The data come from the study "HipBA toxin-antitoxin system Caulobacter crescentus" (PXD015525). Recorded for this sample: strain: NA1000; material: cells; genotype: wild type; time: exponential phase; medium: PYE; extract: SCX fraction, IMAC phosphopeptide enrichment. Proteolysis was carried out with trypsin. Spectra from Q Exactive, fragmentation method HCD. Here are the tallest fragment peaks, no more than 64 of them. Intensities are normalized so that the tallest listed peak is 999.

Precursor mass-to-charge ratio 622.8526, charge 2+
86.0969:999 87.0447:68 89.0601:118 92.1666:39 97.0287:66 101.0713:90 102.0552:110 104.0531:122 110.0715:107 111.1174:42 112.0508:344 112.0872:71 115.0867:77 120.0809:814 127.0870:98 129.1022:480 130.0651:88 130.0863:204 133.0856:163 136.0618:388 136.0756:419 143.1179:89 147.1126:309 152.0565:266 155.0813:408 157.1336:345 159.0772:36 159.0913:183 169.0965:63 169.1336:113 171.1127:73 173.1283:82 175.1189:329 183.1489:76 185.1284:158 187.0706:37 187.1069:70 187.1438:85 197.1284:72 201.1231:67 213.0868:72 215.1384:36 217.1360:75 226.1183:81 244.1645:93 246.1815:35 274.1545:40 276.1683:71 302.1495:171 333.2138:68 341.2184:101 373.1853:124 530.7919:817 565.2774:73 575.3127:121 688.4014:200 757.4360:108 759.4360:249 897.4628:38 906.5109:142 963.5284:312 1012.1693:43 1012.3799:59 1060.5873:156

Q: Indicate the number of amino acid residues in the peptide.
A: It contains 12 residues.

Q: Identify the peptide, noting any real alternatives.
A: ALPGFALNQSVK (99%)

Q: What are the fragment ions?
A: 147.1126 = y1 | 246.1815 = y2 | 333.2138 = y3 | 575.3127 = y5 | 688.4014 = y6 | 759.4360 = y7 | 906.5109 = y8 | 963.5284 = y9 | 1060.5873 = y10 | 530.7919 = y10²⁺ | 185.1284 = b2 | 129.1022 = y1-H2O | 130.0863 = y1-NH3 | 157.1336 = a2 | 127.0870 = int(PG-CO) | 155.0813 = int(PG) | 169.0965 = int(SV-H2O) | 187.1069 = int(SV) | 302.1495 = int(PGF) | 373.1853 = int(PGFA) | 86.0969 = L/I immonium | 101.0713 = Q immonium | 120.0809 = F immonium